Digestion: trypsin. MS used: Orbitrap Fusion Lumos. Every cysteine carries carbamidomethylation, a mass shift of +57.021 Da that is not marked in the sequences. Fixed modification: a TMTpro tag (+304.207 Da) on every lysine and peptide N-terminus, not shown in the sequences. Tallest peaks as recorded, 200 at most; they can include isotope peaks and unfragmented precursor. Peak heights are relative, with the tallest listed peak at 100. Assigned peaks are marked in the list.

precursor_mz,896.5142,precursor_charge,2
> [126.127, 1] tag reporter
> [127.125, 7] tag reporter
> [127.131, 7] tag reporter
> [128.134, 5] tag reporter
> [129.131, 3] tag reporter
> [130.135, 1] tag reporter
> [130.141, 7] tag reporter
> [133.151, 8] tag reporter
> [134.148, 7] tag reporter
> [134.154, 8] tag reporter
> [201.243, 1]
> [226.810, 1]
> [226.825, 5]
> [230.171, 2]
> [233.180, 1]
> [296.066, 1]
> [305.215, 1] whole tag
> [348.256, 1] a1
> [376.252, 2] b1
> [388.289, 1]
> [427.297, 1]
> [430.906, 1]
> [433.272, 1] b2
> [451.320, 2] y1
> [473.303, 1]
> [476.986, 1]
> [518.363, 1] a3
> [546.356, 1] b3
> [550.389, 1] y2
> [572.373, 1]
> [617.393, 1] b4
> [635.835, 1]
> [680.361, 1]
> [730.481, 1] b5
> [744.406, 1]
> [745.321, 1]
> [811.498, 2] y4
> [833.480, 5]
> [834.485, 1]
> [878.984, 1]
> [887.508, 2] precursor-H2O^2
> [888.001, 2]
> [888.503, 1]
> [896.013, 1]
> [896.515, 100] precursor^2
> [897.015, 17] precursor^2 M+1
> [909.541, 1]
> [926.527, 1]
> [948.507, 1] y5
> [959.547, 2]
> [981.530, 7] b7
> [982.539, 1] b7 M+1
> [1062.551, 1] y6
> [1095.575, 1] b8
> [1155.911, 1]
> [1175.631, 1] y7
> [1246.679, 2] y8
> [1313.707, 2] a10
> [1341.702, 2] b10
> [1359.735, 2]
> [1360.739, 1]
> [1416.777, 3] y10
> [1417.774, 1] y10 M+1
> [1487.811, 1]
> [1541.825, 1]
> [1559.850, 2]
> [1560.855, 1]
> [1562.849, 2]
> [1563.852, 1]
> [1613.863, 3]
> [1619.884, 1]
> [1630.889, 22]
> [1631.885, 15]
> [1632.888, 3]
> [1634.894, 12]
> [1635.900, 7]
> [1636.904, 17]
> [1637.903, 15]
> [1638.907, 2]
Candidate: AGIALNDNFVK with a sodium ion in place of a proton (+21.982 Da); the site is not settled
Probability correct: 0.90
Measured neutral mass: 1791.014 Da